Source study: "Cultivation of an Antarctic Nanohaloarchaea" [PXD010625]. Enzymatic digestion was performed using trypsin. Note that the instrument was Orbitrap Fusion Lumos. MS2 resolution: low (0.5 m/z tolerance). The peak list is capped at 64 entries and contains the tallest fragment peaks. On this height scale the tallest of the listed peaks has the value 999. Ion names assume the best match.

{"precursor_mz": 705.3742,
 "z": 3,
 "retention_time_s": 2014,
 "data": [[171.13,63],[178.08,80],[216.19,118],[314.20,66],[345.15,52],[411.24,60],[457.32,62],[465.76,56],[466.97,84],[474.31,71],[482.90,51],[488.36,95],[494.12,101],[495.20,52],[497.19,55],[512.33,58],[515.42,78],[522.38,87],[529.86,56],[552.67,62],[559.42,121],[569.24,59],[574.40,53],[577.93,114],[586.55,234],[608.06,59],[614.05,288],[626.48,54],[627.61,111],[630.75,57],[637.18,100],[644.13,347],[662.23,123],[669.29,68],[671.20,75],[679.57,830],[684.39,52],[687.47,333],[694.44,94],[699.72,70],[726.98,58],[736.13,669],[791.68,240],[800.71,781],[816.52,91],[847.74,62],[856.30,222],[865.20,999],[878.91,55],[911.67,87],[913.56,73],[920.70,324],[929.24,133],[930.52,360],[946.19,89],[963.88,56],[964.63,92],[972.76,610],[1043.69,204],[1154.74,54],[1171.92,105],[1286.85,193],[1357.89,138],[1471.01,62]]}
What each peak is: 171.13 is b2; 465.76 is y8++; 488.36 is y4; 497.19 is b5-H2O; 515.42 is b5; 522.38 is y9++; 559.42 is y5; 586.55 is y10++; 614.05 is y16-H2O+++ or y16-NH3+++; 626.48 is b6-H2O; 644.13 is y11++; 679.57 is y12++; 687.47 is y6; 699.72 is prec-H2O+++; 726.98 is y13-H2O++; 736.13 is y13++; 791.68 is y14-H2O++; 800.71 is y14++; 816.52 is y7; 856.30 is y15-H2O++; 865.20 is y15++; 913.56 is y8-NH3; 929.24 is y16++; 930.52 is y8; 972.76 is y17++; 1043.69 is y9; 1154.74 is y10-NH3; 1171.92 is y10; 1286.85 is y11; 1357.89 is y12; 1471.01 is y13
Best candidate: GLSQEELADQLNEKASLIR (very high, 99%)
Calculated monoisotopic mass: 2113.1015 Da; Precursor mass error: -0.4 ppm; Bonds covered: 14 of 18; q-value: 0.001; Observed mass: 2113.101 Da; Order taken from the database: G1-L2, S16-R19